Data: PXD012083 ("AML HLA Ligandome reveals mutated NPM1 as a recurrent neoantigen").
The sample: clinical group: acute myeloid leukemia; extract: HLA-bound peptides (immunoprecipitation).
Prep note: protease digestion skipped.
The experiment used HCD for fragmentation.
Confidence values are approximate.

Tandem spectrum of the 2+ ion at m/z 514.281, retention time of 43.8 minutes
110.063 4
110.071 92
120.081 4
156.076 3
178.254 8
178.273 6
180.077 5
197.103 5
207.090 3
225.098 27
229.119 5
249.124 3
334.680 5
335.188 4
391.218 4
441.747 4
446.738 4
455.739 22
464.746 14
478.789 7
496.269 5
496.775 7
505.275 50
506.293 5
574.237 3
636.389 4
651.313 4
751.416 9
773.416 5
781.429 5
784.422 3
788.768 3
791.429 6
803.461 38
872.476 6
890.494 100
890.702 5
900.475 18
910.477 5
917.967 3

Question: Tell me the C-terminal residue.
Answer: Valine, symbol V.

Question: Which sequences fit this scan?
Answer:
1) HSSIRSLEV	0.98

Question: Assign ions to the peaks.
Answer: 890.494 (y8), 110.071 (immonium H), 505.275 (precursor-H2O++), 803.461 (y7), 225.098 (b2), 455.739 (b8++), 872.476 (y8-H2O), 781.429 (b7), 197.103 (a2), 910.477 (b8), 334.680 (b6++), 229.119 (y2-H2O), 446.738 (b8-H2O++), 651.313 (b6-NH3), 391.218 (b7++), 207.090 (b2-H2O)

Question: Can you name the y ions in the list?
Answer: y7 and y8.

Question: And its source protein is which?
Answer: Bridge-like lipid transfer protein family member 2 (BLTP2, Q14667), residues 652 to 660.

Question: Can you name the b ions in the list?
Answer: b2, b6, b7 and b8.